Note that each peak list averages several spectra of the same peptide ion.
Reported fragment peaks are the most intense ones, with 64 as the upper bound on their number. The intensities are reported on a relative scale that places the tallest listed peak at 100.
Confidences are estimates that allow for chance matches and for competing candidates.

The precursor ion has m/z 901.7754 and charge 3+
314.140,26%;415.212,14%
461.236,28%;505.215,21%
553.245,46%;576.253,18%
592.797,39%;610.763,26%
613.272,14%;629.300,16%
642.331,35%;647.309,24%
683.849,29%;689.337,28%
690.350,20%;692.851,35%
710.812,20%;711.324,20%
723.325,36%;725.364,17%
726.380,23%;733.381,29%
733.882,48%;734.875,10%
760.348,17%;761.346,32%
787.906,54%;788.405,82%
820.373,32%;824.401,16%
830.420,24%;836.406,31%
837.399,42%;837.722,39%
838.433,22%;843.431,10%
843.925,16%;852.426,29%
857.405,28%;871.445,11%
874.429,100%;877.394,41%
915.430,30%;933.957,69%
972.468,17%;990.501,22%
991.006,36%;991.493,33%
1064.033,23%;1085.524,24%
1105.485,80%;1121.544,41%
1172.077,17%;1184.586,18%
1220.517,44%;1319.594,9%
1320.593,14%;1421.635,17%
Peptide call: NAQFSVNLPNVVTVDPMGMALNEDK
Confidence: almost certain
Chemical formula: C116H187N31O39S2
Monoisotopic mass: 2702.3044 Da
Share of listed intensity explained: 41%
Cleavages seen: 13 of 24
Marked peaks: y4 (505.22); y6 (689.34); y7 (820.37); y8 (877.39); y10 (1105.49); y10^2 (553.25); y11 (1220.52); y11^2 (610.76); y13^2 (710.81); y14^2 (760.35); y17^2 (915.43); b3 (314.14); b6 (647.31); b7 (761.35); b8 (874.43); b10 (1085.52); b11 (1184.59); b6-H2O (629.30); b8-NH3 (857.41); internal-VTVD (415.21); y6 iso1 (690.35); y13^2 iso1 (711.32)

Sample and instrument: The material is from Zea mays. These are CID spectra.